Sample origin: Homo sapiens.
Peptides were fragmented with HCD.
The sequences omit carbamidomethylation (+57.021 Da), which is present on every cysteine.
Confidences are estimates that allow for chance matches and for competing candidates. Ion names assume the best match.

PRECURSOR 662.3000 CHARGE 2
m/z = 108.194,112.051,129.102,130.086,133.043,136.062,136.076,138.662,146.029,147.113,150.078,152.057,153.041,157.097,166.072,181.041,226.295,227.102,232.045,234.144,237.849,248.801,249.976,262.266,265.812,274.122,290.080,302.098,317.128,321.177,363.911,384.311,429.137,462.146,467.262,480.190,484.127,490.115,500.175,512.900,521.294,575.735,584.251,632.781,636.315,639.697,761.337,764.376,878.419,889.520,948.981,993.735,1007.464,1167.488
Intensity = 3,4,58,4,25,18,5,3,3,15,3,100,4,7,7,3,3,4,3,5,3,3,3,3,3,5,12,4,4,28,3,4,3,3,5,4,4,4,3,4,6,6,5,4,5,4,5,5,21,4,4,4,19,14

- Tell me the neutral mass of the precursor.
  Taking the proton mass 1.00728 off the m/z and then multiplying by 2 gives 1322.585 Da.

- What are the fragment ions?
  129.102 a1+, 130.086 y1-NH3+, 133.043 imm(C(cam)), 147.113 y1+, 157.097 b1+, 234.144 y2+, 290.080 int(CE), 317.128 b2+, 321.177 y3+, 521.294 y5+, 575.735 y10-NH3++, 584.251 y10++, 636.315 y6+, 764.376 y7+, 878.419 y8+, 1007.464 y9+, 1167.488 y10+

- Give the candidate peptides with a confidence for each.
  [Carbamyl]-ICENQDSISSK [high, 99%]

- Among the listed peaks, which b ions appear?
  b1 and b2.